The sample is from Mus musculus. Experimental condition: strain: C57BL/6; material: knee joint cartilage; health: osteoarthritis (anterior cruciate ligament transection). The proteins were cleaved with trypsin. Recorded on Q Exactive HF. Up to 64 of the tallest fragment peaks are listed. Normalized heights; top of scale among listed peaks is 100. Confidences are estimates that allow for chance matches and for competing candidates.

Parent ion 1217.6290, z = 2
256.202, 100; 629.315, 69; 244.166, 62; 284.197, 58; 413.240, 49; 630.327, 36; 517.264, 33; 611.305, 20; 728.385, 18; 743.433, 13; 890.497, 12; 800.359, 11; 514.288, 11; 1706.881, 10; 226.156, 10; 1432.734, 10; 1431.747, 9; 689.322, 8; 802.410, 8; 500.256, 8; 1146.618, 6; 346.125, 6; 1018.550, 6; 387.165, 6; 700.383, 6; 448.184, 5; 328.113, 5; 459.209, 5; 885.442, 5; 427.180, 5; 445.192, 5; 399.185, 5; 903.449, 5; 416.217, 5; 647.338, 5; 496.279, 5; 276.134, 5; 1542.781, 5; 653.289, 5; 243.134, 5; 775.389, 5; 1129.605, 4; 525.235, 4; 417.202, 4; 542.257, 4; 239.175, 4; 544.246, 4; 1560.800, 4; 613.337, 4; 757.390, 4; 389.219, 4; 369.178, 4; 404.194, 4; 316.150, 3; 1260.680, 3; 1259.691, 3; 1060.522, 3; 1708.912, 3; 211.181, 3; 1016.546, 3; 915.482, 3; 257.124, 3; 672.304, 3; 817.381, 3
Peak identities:
| m/z | ion |
|---|---|
| 256.202 | a2 |
| 629.315 | b5 |
| 244.166 | y2 |
| 284.197 | b2 |
| 413.240 | b3 |
| 517.264 | y5 |
| 611.305 | b5-H2O |
| 728.385 | b6 |
| 743.433 | y7 |
| 890.497 | y8 |
| 514.288 | b4 |
| 1706.881 | y15 |
| 226.156 | y2-H2O |
| 1431.747 | y13 |
| 1146.618 | y10 |
| 346.125 | int(ETD) |
| 1018.550 | y9 |
| 448.184 | int(FQGD) |
| 328.113 | int(ETD-H2O) |
| 459.209 | int(LETD) |
| 445.192 | int(ETDV) |
| 399.185 | y4-NH3 |
| 416.217 | y4 |
| 496.279 | b4-H2O |
| 276.134 | int(FQ) |
| 1542.781 | y14-NH3 |
| 243.134 | int(LE) |
| 1129.605 | y10-NH3 |
| 389.219 | int(QFL) |
| 404.194 | int(QQF) |
| 316.150 | int(TDV) |
| 1259.691 | y11 |
| 1060.522 | b9 |
| 257.124 | int(QQ) |
Peptide call: [Carbamidomethyl]-ILETDVFQGDIQQFLITGDPK - 75%